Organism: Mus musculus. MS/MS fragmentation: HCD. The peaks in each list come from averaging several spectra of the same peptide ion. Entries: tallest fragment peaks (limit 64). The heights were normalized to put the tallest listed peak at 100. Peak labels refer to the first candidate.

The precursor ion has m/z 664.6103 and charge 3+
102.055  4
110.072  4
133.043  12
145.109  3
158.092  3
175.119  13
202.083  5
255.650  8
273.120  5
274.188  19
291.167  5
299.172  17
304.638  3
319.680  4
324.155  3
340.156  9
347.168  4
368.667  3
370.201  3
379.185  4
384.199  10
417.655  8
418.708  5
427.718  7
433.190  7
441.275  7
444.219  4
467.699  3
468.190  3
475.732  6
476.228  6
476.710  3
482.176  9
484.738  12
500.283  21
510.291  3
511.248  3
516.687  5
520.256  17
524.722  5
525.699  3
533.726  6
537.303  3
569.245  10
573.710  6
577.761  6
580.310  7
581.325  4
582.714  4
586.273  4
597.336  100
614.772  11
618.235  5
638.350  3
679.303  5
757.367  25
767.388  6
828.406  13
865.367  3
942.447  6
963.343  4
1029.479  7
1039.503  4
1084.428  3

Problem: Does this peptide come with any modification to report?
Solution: Yes, the peptide has an iTRAQ 4-plex tag on the N-terminus, phosphorylation on S3, phosphorylation on S4 and carbamidomethylation on C11.

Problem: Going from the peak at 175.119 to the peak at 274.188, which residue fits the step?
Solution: The interval measures 99.069 and matches valine (V), residue mass 99.068.

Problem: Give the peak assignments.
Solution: 175.119: y1 +R, 274.188: y2 +V, 500.283: y4 +PE, 597.336: y5 +P, 299.172: y5++, 757.367: y6 +C(+57.02), 379.185: y6++, 828.406: y7 +A, 942.447: y8 +N, 1029.479: y9 +S, 417.655: b6++, 963.343: b7 +E, 482.176: b7++, 582.714: b9++ +SN, 618.235: b10++ +A, 158.092: y1-NH3, 580.310: y5-NH3, 304.638: b4-H3PO4++, 679.303: b5-H3PO4, 340.156: b5-H3PO4++, 368.667: b6-H3PO4++, 865.367: b7-H3PO4, 433.190: b7-H3PO4++, 476.710: b8-H3PO4++, 516.687: b8-H2O++, 533.726: b9-H3PO4++, 573.710: b9-H2O++, 569.245: b10-H3PO4++, 511.248: a3, 202.083: int(SN), 273.120: int(SNA), 324.155: int(PPE), 102.055: imm(E), 133.043: imm(C(cam)), 145.109: whole tag

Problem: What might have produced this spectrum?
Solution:
  (+144.10)-RAS(+79.97)S(+79.97)AGESNAC(+57.02)PPEVR | 0.99

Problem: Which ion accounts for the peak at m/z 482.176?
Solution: Peak m/z 482.176 -> b7++: the first 7 residues (RASSAGE), charge 2+.

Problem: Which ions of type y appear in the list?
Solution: y1, y2, y4, y5, y6, y7, y8 and y9.